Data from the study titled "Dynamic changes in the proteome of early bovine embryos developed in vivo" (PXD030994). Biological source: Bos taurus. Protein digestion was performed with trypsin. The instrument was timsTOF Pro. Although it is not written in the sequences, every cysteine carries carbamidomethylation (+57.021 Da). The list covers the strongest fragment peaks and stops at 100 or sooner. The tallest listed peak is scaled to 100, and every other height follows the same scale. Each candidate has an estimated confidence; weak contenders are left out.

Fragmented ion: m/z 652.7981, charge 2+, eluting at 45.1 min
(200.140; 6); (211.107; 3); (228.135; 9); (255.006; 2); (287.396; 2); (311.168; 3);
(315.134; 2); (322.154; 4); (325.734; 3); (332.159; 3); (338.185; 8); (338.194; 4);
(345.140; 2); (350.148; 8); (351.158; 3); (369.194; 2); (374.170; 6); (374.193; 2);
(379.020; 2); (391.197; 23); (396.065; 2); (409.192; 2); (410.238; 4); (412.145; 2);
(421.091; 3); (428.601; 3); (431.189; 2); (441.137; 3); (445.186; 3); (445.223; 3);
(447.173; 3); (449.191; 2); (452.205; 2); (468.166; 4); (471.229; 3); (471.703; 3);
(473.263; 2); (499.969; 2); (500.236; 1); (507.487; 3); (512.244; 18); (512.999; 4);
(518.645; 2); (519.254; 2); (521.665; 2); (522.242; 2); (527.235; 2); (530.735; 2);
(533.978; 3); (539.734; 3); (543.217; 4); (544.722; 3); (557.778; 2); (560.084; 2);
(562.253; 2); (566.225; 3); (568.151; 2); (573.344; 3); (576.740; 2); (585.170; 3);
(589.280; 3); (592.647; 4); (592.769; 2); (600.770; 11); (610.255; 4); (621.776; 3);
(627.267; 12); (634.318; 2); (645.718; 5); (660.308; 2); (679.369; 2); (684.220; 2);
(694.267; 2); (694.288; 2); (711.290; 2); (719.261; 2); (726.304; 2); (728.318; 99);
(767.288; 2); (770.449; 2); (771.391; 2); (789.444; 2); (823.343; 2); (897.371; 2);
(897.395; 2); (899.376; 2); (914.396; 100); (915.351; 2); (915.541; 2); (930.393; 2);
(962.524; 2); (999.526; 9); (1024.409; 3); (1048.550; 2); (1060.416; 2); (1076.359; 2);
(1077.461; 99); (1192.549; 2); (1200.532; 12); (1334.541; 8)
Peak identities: y2+ at 338.185 | y4+ at 512.244 | y5+ at 627.267 | y6+ at 728.318 | y7+ at 914.396 | y8+ at 1077.461 | b2+ at 228.135 | b3+ at 391.197 | y6-NH3+ at 711.290 | y7-NH3+ at 897.371 | y7-NH3++ at 449.191 | b2-NH3+ at 211.107 | b3-NH3+ at 374.170 | b5-H2O+ at 660.308 | a2+ at 200.140 | YW-CO internal at 322.154 | YW internal at 350.148 | YWTD internal at 566.225
Ranked matches:
1) NLYWTDSSYR [99%]
Modifications: none
Matched intensity: 64%
Bond coverage: 6 of 9
Observed mass: 1303.582 Da
Order not fixed by the main ion series: N1-L2, Y9-R10